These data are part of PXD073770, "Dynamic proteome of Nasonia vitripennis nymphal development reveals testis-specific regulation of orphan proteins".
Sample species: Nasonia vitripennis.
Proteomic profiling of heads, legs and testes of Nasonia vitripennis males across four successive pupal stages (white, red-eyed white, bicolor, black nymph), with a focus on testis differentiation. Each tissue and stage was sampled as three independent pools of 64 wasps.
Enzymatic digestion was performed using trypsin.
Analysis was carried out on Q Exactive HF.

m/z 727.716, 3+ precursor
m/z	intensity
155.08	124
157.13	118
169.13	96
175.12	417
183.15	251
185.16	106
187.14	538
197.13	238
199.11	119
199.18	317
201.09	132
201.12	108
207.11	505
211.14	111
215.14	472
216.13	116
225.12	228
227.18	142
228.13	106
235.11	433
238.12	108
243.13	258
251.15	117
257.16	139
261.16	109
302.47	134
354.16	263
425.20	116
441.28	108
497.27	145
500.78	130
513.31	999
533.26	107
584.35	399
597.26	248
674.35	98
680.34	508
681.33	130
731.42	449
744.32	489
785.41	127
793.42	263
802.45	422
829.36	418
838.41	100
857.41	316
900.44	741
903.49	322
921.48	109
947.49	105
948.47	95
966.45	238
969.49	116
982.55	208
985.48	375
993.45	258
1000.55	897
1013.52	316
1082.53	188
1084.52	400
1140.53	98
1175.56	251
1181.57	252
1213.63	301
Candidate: YAYEDVKVNVPTAFAPLAGR (confidence 90%)
Formula: C101H153N25O29 | Calculated mass: 2180.1266 Da | Intensity explained: 36%
Explained peaks: {"y1": 175.12, "y5": 513.31, "y5++": 257.16, "y6": 584.35, "y7": 731.42, "y8": 802.45, "y9": 903.49, "y10": 1000.55, "y10++": 500.78, "b2": 235.11, "b10": 1181.57, "y8-NH3": 785.41, "y10-H2O": 982.55, "b12-H2O++": 681.33, "a2": 207.11, "internal VKVN": 441.28}